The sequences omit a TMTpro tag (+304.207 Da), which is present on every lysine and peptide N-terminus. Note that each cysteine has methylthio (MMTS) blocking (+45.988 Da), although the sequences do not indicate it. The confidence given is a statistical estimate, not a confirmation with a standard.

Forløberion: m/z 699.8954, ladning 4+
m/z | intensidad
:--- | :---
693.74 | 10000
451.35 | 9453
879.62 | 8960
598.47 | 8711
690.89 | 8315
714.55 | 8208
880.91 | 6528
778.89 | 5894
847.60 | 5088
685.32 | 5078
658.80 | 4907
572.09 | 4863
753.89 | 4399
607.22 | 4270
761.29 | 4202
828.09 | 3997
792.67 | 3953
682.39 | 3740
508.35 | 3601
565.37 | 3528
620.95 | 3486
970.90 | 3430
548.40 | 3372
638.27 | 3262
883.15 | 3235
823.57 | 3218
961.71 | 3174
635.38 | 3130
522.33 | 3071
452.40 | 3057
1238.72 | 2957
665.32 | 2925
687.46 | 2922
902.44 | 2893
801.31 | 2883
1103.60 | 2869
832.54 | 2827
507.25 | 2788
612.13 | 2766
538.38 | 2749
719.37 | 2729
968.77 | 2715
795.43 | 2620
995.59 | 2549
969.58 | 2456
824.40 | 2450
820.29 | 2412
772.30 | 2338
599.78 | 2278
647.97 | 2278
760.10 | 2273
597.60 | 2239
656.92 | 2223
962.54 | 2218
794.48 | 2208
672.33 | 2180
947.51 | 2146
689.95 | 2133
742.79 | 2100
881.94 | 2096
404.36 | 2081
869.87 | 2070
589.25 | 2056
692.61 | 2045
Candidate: LEGDLSLAHEDVAGKDSK (99%)
Modified residues: only the fixed ones; Calculated monoisotopic mass: 2795.5487 Da; Explained intensity: 40%; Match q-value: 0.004; Protein's organism: Homo sapiens; Neutral mass: 2795.552 Da; Order taken from the database: L1-D4, S6-L7, G14-D16
Labelled peaks:
y1	451.35
y1 isotope	452.40
y2	538.38
y10+++	565.37
y5++	572.09
y11+++	589.25
b9-H2O++	612.13
b9++	620.95
y7++	656.92
b10++	685.32
y14+++	693.74
y8++	714.55
b4	719.37
b11++	742.79
b16+++	753.89
y9++	778.89
b12++	792.67
b13++	828.09
b5	832.54
y10++	847.60
y11++	883.15
b8	1103.60

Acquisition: The specimen is from Homo sapiens. Conditions of this sample: strain: neuroblastoma cell line expressing inducible ALK-BirA*; material: cells; extract: streptavidin pull-down of biotinylated proteins. Proteins were cut into peptides with trypsin. The instrument was Orbitrap Fusion Lumos, and the fragmentation method was CID. Low-resolution MS/MS; allow 0.5 m/z on fragment masses.